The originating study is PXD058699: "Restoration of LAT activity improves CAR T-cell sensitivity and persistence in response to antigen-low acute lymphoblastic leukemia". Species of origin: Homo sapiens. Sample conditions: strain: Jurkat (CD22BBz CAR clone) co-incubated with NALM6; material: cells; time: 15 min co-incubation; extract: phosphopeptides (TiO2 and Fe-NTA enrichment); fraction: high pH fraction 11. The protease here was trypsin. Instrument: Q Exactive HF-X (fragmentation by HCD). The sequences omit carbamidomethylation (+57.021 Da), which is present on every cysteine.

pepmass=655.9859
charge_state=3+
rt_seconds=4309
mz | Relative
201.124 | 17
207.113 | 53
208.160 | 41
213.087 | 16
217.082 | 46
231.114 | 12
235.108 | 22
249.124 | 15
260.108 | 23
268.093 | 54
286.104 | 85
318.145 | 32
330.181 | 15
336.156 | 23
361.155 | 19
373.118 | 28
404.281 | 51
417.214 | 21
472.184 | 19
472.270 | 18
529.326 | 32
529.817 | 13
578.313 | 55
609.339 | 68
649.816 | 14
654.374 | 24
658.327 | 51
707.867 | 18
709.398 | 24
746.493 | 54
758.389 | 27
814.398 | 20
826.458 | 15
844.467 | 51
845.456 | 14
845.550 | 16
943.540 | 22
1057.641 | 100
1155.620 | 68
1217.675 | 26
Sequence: DTSFTVCPDVPR(+6)T(ph)PVGK(+4)
How sure: 99%
Modifications: a heavy SILAC label on R12, phosphorylation on T13 and a SILAC label on K17
Molecular formula: C75[13C]6H127[2H]4N22O30PS
Precursor error: +2.4 ppm
Explained intensity: 87%
Protein match: M-phase inducer phosphatase 3 (CDC25C, P30307)
Location: 36-52
Observed mass: 1964.936 Da
Stretches of unproven order: D1-T2, S3-F4, P8-D9, P11-T13, P14-V15, G16-K17
Ions assigned: 208.160 is y2 | 404.281 is y4 | 844.467 is y7 | 943.540 is y8 | 472.270 is y8 2+ | 1155.620 is y10 | 578.313 is y10 2+ | 658.327 is y11 2+ | 707.867 is y12 2+ | 758.389 is y13 2+ | 217.082 is b2 | 746.493 is y7-H3PO4 | 826.458 is y7-H2O | 1057.641 is y10-H3PO4 | 529.326 is y10-H3PO4 2+ | 1217.675 is y11-H3PO4 | 609.339 is y11-H3PO4 2+ | 649.816 is y11-NH3 2+ | 709.398 is y13-H3PO4 2+ | 286.104 is b3-H2O | 201.124 is internal TV | 207.113 is internal SF-CO | 213.087 is internal PD | 231.114 is internal FT-H2O | 235.108 is internal SF | 249.124 is internal FT | 260.108 is internal VC | 318.145 is internal TSF-H2O | 336.156 is internal TSF | 361.155 is internal TVC | 373.118 is internal CPD | 472.184 is internal VCPD